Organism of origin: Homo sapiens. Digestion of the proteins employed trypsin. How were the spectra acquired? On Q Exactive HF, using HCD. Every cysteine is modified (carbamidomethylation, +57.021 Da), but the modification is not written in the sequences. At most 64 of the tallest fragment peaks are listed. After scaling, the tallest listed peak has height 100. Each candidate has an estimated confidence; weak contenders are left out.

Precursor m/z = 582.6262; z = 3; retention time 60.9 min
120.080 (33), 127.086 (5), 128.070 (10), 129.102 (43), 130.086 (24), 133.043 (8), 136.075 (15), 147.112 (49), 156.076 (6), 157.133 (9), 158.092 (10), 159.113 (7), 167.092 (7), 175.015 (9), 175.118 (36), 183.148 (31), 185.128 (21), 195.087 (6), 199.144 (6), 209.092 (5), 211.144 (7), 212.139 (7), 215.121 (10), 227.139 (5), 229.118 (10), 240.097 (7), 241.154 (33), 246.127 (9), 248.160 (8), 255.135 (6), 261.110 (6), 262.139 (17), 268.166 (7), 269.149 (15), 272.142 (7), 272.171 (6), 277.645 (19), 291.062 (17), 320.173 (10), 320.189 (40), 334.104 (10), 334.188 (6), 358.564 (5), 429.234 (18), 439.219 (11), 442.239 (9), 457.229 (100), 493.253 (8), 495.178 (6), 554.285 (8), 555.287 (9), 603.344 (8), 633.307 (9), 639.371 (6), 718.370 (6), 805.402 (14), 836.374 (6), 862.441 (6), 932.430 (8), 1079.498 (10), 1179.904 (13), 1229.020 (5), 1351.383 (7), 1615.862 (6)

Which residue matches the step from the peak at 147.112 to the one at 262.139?
For a gap of 115.027, the match is aspartate (D), with residue mass 115.027.

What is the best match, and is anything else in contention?
1) RYHPLFGNQEELDK [99%]

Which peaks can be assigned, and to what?
b3 = 457.229, y1 = 147.112, y1-H2O = 129.102, imm. F = 120.080, int. PL-CO = 183.148, y1-NH3 = 130.086, b4++ = 277.645, a3 = 429.234, y2 = 262.139, imm. Y = 136.075, b3-H2O = 439.219, y9 = 1079.498, b2 = 320.173, b3++ = 229.118, y5 = 633.307, b8++ = 493.253, b4 = 554.285, y8 = 932.430, int. PL = 211.144, b5++ = 334.188

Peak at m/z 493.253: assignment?
mz=493.253; ion=b8++; description=the first 8 residues (RYHPLFGN), charge 2+

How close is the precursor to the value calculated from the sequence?
The deviation from the calculated m/z of 582.6250 is +2.0 ppm.